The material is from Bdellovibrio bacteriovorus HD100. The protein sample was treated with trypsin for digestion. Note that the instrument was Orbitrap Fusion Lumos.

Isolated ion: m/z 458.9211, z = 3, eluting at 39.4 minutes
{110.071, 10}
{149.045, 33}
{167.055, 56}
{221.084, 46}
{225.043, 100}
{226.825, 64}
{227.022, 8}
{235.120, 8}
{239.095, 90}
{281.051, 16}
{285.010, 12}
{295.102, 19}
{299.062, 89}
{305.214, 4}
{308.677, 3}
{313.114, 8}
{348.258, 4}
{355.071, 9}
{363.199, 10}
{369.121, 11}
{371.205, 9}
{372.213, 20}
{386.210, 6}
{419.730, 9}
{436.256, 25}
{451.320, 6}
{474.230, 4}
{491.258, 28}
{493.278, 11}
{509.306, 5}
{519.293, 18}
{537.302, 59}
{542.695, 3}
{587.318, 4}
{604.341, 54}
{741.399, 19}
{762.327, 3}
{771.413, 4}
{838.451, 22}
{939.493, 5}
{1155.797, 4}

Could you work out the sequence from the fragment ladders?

The precursor at m/z 458.9211 with charge 3+ has a neutral mass of 1373.741 Da.

y ladder from the C-terminus, baseline water + proton = 19.018:
y 363.199: +344.181 = an unassigned stretch
y 491.258: +128.059 = Q
y 604.341: +113.083 = L/I
y 741.399: +137.058 = H
y 838.451: +97.052 = P
y 939.493: +101.042 = T
Delta mass, final y ion to intact peptide (MH+): 435.26 = M with the terminal +304.21

Series: b; read from: N-terminus; start: a proton (1.007):
b1 436.256: +435.249 = M with the terminal +304.21
b2 537.302: +101.046 = T
b4 771.413: +234.111 = tentatively A + Y, or F + S, or H + P, order unknown

Combined: (tmtpro)-MTPHLQ<gap 344.181>. These steps give only the mass of each gap. Any L could be I.

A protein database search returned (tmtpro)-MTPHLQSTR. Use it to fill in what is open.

The gap of 344.181 is STR, calculated 344.181.
Its calculated mass is 1373.741 Da, and the precursor gives 1373.741.

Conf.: 0.99
Ion assignments:
110.071,imm H
305.214,intact tag
363.199,y3
371.205,y6²⁺
386.210,b4²⁺
419.730,y7²⁺
436.256,b1
474.230,y4-NH3
491.258,y4
509.306,a2
519.293,b2-H2O
537.302,b2
587.318,y5-NH3
604.341,y5
741.399,y6
771.413,b4
838.451,y7
939.493,y8